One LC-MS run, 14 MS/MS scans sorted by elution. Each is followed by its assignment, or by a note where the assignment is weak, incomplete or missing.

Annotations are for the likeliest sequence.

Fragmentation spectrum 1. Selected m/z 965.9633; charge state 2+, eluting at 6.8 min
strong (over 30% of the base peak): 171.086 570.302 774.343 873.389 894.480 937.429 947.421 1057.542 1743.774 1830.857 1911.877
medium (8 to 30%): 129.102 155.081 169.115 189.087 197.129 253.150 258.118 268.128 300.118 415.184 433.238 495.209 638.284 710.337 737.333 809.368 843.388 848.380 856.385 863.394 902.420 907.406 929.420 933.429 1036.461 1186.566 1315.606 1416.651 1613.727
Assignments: 433.238 [y5], 570.302 [y6 +H], 894.480 [y9 +PVQ], 1057.542 [y10 +Y], 1186.566 [y11 +E], 1315.606 [y12 +E], 1416.651 [y13 +T], 1830.857 [y17], 197.129 [b2 +VP], 873.389 [b8], 1036.461 [b9 +Y], 129.102 [y1-H2O], 907.406 [y17-NH3^2+], 848.380 [b16-NH3^2+], 415.184 [int(PTTD)]
Match: VPTTDTEEYPVQHGSAAK via the M+1 peak
Probability: 0.99
Calculated mass: 1928.9116 Da
Measured neutral mass: 1929.912 Da (M+1 peak)

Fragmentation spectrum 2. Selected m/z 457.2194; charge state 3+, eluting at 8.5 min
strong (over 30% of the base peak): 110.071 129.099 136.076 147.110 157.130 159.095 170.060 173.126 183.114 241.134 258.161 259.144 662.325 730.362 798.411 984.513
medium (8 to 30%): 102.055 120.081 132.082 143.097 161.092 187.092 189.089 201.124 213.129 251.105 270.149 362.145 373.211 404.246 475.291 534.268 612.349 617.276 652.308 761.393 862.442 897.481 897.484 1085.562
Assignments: 534.268 [y4], 662.325 [y6 +GA], 761.393 [y7 +V], 862.442 [y8 +T], 102.055 [a1], 201.124 [a2], 110.071 [immonium H], 136.076 [immonium Y]
Match: EVDYTVGAYSHK via the M+1 peak
Probability: 0.90
Calculated mass: 1367.6357 Da
Measured neutral mass: 1368.636 Da (M+1 peak)

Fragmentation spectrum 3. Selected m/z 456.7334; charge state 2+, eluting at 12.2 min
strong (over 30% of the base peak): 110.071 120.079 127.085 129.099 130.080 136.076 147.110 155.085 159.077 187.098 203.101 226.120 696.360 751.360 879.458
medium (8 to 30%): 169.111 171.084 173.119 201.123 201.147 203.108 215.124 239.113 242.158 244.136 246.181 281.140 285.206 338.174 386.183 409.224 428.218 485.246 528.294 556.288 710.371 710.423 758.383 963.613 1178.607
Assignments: 203.101 [y2 +PS], 758.383 [y7], 428.218 [y8^2+ +P], 226.120 [b3 +GPA], 710.371 [b7], 127.085 [a2], 386.183 [int(THF)], 110.071 [immonium H], 120.079 [immonium F]
Match: GPAVTHFPS
Probability: 0.65
Measured neutral mass: 911.452 Da

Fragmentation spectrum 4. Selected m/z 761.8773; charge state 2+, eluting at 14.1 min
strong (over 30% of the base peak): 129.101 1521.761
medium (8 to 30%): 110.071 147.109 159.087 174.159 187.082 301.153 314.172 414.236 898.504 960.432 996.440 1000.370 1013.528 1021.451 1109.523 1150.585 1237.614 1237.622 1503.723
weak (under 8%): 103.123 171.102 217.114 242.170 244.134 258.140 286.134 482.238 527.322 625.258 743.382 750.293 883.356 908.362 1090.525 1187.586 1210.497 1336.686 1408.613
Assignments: 301.153 [y3 +N(-17.03)GK], 414.236 [y4 +I], 527.322 [y5 +I], 898.504 [y9], 1013.528 [y10 +D], 1150.585 [y11 +H], 1237.614 [y12 +S], 1336.686 [y13 +V], 625.258 [b6], 883.356 [b9 +GSN], 996.440 [b10 +L], 1109.523 [b11 +I], 129.101 [y1-H2O], 110.071 [immonium H]
Match: GEVSHDGSNLIIN(-17.03)GK
Probability: 0.75
Measured neutral mass: 1521.740 Da

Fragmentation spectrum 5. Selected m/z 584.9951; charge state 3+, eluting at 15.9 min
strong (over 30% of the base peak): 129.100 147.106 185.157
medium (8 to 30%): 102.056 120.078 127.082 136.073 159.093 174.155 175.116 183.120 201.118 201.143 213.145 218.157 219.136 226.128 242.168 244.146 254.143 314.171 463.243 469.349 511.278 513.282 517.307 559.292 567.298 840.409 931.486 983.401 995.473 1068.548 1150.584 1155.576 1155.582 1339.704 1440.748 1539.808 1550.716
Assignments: 931.486 [y9], 1068.548 [y10 +H], 1155.576 [y11 +S], 1339.704 [y13 +AI], 1440.748 [y14 +T], 1539.808 [y15 +V], 102.056 [immonium E]
Match: IVVTAISHQQGGLTEAK via the M+1 peak
Probability: 0.80
Measured neutral mass: 1751.963 Da (M+1 peak)

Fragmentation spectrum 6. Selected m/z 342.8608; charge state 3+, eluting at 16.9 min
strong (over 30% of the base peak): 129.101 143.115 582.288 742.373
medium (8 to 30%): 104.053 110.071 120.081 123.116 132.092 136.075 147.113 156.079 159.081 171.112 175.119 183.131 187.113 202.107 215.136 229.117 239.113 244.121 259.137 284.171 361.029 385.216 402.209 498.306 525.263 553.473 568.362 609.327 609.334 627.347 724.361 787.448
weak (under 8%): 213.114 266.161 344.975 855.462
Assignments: 147.113 [y1 +K], 284.171 [y2 +H], 385.216 [y3 +T], 498.306 [y4 +L], 627.347 [y5 +E], 742.373 [y6 +D], 855.462 [y7 +L], 171.112 [b2 +AV], 129.101 [y1-H2O], 266.161 [y2-H2O], 609.334 [y5-H2O], 724.361 [y6-H2O], 110.071 [immonium H]
Match: AVLDELTHK via the M+1 peak
Probability: 0.99
Calculated mass: 1024.5553 Da
Measured neutral mass: 1025.561 Da (M+1 peak)

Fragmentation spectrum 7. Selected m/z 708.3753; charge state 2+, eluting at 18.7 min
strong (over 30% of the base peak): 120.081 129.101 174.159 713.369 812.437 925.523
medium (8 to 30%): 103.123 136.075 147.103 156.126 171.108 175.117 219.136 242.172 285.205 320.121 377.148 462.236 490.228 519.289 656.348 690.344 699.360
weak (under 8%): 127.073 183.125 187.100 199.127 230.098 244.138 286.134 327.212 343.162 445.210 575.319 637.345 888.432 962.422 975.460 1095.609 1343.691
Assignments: 175.117 [y1 +R], 519.289 [y5], 656.348 [y6 +H], 713.369 [y7 +G], 812.437 [y8 +V], 925.523 [y9 +I], 320.121 [b3 +FGD], 377.148 [b4 +G], 490.228 [b5 +I], 462.236 [a5], 699.360 [precursor-NH3^2+], 343.162 [int(GDGI)], 120.081 [immonium F]
Match: FGDGIIVGHGSTVR via the M+1 peak
Probability: 0.99
Calculated mass: 1413.7365 Da
Measured neutral mass: 1414.736 Da (M+1 peak)

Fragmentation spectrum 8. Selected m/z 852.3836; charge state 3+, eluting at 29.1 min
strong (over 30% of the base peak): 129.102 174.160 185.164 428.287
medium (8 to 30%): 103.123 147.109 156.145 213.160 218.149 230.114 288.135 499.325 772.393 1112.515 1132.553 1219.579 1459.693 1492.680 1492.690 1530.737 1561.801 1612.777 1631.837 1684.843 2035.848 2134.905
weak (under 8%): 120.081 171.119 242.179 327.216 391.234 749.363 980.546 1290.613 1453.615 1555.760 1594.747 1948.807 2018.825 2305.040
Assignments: 749.363 [y6], 1112.515 [y9 +PEH], 1948.807 [y16], 2035.848 [y17 +S], 2134.905 [y18 +V], 2305.040 [y20 +GI], 2018.825 [y17-NH3], 288.135 [b3-H2O], 120.081 [immonium F]
Match: FTGIVSSEYDNNNPEHMSNLER via the M+2 peak
Probability: 0.90
Calculated mass: 2552.1238 Da
Measured neutral mass: 2554.129 Da (M+2 peak)

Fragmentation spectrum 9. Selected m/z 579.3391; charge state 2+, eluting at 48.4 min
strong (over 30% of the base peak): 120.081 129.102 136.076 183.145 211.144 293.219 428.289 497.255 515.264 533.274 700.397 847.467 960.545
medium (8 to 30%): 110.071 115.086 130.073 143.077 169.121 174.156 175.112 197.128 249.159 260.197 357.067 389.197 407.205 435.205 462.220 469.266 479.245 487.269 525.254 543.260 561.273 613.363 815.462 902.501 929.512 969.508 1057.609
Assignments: 613.363 [y5], 700.397 [y6 +S], 847.467 [y7 +F], 960.545 [y8 +I], 1057.609 [y9 +P], 197.128 [b2 +VP], 120.081 [immonium F]
Match: VPIFSPLVER via the M+1 peak
Probability: 0.99
Calculated mass: 1155.6652 Da
Measured neutral mass: 1156.664 Da (M+1 peak)

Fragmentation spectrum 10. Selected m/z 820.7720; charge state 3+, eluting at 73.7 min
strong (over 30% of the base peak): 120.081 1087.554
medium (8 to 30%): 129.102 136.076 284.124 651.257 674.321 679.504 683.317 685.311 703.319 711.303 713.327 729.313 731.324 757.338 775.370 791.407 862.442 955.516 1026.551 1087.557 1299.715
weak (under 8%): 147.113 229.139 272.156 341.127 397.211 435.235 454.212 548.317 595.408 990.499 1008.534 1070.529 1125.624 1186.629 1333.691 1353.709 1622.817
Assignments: 435.235 [y3 +YPR], 548.317 [y4 +I], 791.407 [y6 +QD], 862.442 [y7 +A], 990.499 [y8 +Q], 1087.554 [y9 +P], 1186.629 [y10 +V], 1333.691 [y11 +F], 955.516 [b9], 1026.551 [b10 +A], 1125.624 [b11 +V], 1070.529 [y9-NH3], 1008.534 [b10-H2O], 120.081 [immonium F], 136.076 [immonium Y]
Match: QLLESLGVDAVFVPQAQDIYPR via the M+2 peak
Probability: 0.90
Calculated mass: 2457.2904 Da
Measured neutral mass: 2459.294 Da (M+2 peak)

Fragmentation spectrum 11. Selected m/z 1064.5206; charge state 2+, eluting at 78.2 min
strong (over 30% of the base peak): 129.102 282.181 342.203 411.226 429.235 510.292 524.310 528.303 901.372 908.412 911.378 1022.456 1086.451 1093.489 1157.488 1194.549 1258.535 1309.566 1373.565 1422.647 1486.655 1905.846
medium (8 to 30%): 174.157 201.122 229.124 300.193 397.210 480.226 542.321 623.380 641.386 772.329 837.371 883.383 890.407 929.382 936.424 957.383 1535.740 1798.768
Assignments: 480.226 [y4], 772.329 [y6 +EY], 901.372 [y7 +E], 1086.451 [y9 +GQ], 1157.488 [y10 +A], 1258.535 [y11 +T], 1373.565 [y12 +D], 1486.655 [y13 +L], 300.193 [b3 +VSI], 528.303 [b5 +LD], 641.386 [b6 +I], 837.371 [y7-CH4SO], 1022.456 [y9-CH4SO], 1093.489 [y10-CH4SO], 1309.566 [y12-CH4SO], 1422.647 [y13-CH4SO], 1535.740 [y14-CH4SO], 282.181 [b3-H2O], 510.292 [b5-H2O], 623.380 [b6-H2O], 201.122 [int(SI)], 342.203 [int(ILD)], 429.235 [int(SILD)]
Match: VSILDILDTAGQEEYSAM(+15.99)R via the M+1 peak
Probability: 0.99
Calculated mass: 2126.0202 Da
Measured neutral mass: 2127.027 Da (M+1 peak)

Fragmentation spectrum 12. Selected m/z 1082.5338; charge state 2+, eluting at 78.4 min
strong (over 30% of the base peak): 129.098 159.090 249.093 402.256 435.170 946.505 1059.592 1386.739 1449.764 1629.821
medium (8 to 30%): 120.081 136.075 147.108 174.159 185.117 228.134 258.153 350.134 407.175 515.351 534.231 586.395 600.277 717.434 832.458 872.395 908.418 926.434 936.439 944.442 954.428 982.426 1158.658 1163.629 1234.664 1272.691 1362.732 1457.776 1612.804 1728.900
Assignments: 515.351 [y5], 586.395 [y6 +A], 717.434 [y7 +M], 832.458 [y8 +D], 946.505 [y9 +N], 1059.592 [y10 +I], 1158.658 [y11 +V], 1272.691 [y12 +N], 1386.739 [y13 +N], 1457.776 [y14 +A], 1629.821 [y16 +GD], 1728.900 [y17 +V], 249.093 [b2 +M(+15.99)T], 435.170 [b3 +W], 534.231 [b4 +V], 1612.804 [y16-NH3], 407.175 [a3], 228.134 [int(IN)], 159.090 [immonium W]
Match: M(+15.99)TWVGDANNVINDMAIAALK via the M+1 peak
Probability: 0.98
Calculated mass: 2162.0500 Da
Measured neutral mass: 2163.053 Da (M+1 peak)

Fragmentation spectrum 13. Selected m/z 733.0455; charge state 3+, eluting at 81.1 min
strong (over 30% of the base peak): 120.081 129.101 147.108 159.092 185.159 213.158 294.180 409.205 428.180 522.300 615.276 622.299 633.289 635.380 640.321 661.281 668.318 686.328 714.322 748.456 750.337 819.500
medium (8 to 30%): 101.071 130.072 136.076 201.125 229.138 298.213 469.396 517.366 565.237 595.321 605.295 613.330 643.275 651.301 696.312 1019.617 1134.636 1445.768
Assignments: 294.180 [y2 +FK], 409.205 [y3 +D], 522.300 [y4 +I], 635.380 [y5 +L], 748.456 [y6 +L], 819.500 [y7 +A], 1019.617 [y9 +SL], 1134.636 [y10 +D], 213.158 [b2 +VI], 622.299 [b5 +DFM(+15.99)], 750.337 [b6 +Q], 129.101 [y1-H2O], 201.125 [int(SL)], 298.213 [int(LAL)], 428.180 [int(PSQD)], 101.071 [immonium Q], 120.081 [immonium F]
Match: VIDFM(+15.99)QPSQDSLALLIDFK via the M+1 peak
Probability: 0.95
Calculated mass: 2195.1184 Da
Measured neutral mass: 2196.115 Da (M+1 peak)

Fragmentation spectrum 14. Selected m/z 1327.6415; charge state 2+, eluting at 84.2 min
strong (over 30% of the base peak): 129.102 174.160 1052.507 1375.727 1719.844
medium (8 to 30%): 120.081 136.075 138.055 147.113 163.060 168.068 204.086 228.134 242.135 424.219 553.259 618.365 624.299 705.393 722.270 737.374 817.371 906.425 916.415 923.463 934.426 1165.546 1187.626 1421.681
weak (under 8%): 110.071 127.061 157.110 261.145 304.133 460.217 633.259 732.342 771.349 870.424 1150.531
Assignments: 147.113 [y1 +K], 424.219 [y3 +NY], 553.259 [y4 +E], 624.299 [y5 +A], 737.374 [y6 +L], 923.463 [y7 +W], 1052.507 [y8 +E], 1375.727 [y11 +PLI], 1719.844 [y14 +SEQ], 722.270 [b7], 934.426 [b9 +LV], 129.102 [y1-H2O], 906.425 [y7-NH3], 771.349 [b8-CH4SO], 870.424 [b9-CH4SO], 916.415 [b9-H2O], 136.075 [immonium Y]
Match: TTGAEM(+15.99)DLVSEQPLIEWLAENYK via the M+1 peak
Probability: 0.90
Calculated mass: 2652.2629 Da
Measured neutral mass: 2653.268 Da (M+1 peak)

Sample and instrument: Digestion was done with trypsin.